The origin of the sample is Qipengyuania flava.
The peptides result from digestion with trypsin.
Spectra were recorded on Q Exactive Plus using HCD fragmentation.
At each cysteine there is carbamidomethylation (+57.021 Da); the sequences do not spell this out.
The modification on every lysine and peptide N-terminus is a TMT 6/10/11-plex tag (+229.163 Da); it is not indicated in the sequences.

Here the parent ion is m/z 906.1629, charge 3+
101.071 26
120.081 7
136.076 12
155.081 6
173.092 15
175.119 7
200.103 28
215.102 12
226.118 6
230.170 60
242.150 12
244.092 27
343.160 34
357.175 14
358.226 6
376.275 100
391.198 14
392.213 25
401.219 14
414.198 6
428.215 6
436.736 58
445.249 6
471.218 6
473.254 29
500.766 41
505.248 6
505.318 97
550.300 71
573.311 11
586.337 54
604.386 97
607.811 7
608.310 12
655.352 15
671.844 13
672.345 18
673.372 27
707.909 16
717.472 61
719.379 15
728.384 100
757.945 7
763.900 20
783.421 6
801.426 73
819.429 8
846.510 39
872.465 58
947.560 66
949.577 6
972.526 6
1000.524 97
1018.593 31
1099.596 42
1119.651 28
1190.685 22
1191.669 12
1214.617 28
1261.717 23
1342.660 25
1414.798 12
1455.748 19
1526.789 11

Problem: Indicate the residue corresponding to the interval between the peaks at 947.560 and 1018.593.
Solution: The peaks are 71.033 apart, matching alanine (A) with residue mass 71.037.

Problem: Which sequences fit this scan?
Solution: {"QDLSQAQVDQLAATATEIVEK": "confident"}

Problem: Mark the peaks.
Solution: y1 (376.275) | y2 (505.318) | y3 (604.386) | y4 (717.472) | y5 (846.510) | y6 (947.560) | y7 (1018.593) | y8 (1119.651) | y9 (1190.685) | y10 (1261.717) | b1 (358.226) | b2 (473.254) | b3 (586.337) | b4 (673.372) | b5 (801.426) | b6 (872.465) | b7 (1000.524) | b8 (1099.596) | b9 (1214.617) | b10 (1342.660) | b11 (1455.748) | b12 (1526.789) | b4-H2O (655.352) | b5-H2O (783.421) | a7 (972.526) | internal AT-H2O (155.081) | internal AT (173.092) | internal QA (200.103) | internal VD (215.102) | internal QL (242.150) | internal DQ (244.092) | internal QVD (343.160) | internal DQL (357.175) | internal AQVD (414.198) | internal DQLA (428.215) | internal QVDQ (471.218) | imm(Q) (101.071) | whole tag (230.170)

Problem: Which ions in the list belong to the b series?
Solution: b1, b2, b3, b4, b5, b6, b7, b8, b9, b10, b11 and b12.